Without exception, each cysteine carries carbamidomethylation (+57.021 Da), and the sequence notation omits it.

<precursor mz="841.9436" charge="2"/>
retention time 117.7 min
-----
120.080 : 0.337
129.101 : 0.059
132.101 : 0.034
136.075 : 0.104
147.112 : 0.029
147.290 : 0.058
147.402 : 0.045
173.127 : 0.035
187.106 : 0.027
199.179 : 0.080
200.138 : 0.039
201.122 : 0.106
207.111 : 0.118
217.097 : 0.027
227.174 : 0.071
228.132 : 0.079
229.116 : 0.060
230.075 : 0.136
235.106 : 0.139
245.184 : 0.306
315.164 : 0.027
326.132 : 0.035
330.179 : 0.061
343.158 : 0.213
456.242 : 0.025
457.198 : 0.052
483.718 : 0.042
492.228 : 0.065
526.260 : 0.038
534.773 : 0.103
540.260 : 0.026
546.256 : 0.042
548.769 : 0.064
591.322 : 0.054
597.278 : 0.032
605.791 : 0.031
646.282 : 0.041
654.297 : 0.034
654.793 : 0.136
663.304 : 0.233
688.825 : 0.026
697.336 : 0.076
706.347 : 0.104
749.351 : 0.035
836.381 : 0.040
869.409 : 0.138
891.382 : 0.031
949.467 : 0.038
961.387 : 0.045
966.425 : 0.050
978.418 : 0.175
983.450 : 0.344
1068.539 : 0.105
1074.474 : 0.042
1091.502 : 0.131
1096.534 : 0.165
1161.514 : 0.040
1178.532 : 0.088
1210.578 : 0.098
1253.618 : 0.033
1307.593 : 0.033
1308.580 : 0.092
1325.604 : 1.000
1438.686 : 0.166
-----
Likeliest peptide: FSISRDYNLNDILL
Assignment confidence: confident, 99%
PTMs: none
Calculated mass: 1681.8675 Da
Precursor mass error: +3.0 ppm
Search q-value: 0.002
Observed mass: 1681.873 Da
Termini: one end was not made by the enzyme
Residues whose order the peaks leave open: F1-S2, I3-R5
Peak annotations: 1325.604 is b11, 983.450 is b8, 120.080 is imm F, 245.184 is y2, 663.304 is b11++, 343.158 is int. LND, 1438.686 is b12, 1096.534 is b9, 235.106 is b2, 869.409 is b7, 230.075 is int. ND, 654.793 is b11-NH3++, 207.111 is a2, 201.122 is int. SI, 1068.539 is a9, 136.075 is imm Y, 706.347 is b6, 1210.578 is b10, 1308.580 is b11-NH3, 228.132 is int. NL, 227.174 is y2-H2O, 492.228 is b8++, 548.769 is b9++, 330.179 is b3-H2O, 229.116 is int. DI, 591.322 is b5, 457.198 is int. NLND, 966.425 is b8-NH3, 483.718 is b8-NH3++, 200.138 is int. NL-CO, 173.127 is int. SI-CO, 654.297 is b11-H2O++, 132.101 is y1, 1307.593 is b11-H2O, 597.278 is b10-NH3++, 605.791 is b10++, 217.097 is b2-H2O, 540.260 is b9-NH3++, 456.242 is int. LNDI

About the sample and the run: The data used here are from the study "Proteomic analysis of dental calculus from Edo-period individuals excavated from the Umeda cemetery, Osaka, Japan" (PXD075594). Sample details: organism: Homo sapiens; material: dental calculus (archaeological). The sample was digested using trypsin. Instrument: Q Exactive Plus, HCD.